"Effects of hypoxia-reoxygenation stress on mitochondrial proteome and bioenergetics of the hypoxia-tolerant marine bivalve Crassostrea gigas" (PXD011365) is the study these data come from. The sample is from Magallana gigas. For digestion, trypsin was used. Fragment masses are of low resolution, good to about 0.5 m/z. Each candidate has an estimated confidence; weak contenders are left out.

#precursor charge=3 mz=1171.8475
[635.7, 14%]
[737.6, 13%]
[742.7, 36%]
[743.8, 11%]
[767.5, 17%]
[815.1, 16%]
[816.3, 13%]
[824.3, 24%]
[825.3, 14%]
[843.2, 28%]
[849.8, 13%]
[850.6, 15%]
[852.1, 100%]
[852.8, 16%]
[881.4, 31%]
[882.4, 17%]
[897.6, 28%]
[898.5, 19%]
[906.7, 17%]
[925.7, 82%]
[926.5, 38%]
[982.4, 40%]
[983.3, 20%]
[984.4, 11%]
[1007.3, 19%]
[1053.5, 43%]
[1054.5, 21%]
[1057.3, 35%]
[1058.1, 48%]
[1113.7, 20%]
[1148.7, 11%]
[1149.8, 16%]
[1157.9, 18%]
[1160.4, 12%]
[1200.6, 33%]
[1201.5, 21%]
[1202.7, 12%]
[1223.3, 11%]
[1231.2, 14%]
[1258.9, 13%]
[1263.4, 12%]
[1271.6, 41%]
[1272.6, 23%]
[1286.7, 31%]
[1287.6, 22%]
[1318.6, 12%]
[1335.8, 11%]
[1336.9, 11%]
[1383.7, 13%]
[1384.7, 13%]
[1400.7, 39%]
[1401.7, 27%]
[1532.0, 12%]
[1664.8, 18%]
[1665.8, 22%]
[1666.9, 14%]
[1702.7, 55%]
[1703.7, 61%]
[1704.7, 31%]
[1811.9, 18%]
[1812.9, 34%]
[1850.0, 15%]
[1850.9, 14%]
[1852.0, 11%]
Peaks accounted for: y7 (824.3); y8 +G (881.4); y9 +T (982.4); y10 +A (1053.5); y11 +F (1200.6); y12 +A (1271.6); y16 (1702.7); y16^2 (852.1); y17^2 +F (925.7); y18^2 +Y (1007.3); y19^2 +T (1057.3); y21^2 +AI (1149.8); y23^2 +IN (1263.4); b13 (1400.7); b15 +TY (1664.8); b16 +F (1811.9); b16^2 (906.7); b21^2 (1157.9); b22^2 +F (1231.2); b13-17 (1383.7); b16-18^2 (897.6); b21-18^2 (1148.7); y7+i (825.3); y8+i (882.4); y9+i (983.3); y10+i (1054.5); y11+i (1201.5); y12+i (1272.6); b13-17+i (1384.7); b13+i (1401.7); b15+i (1665.8); y16+i (1703.7)
Putative peptide: QTFSGHESDINAITYFPNGYAFATGSDDATC[Carbamidomethyl]R 0.90
Theoretical neutral mass: 3512.5215 Da | Cleavages seen: 12 of 31 | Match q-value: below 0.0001 | Neutral mass: 3512.521 Da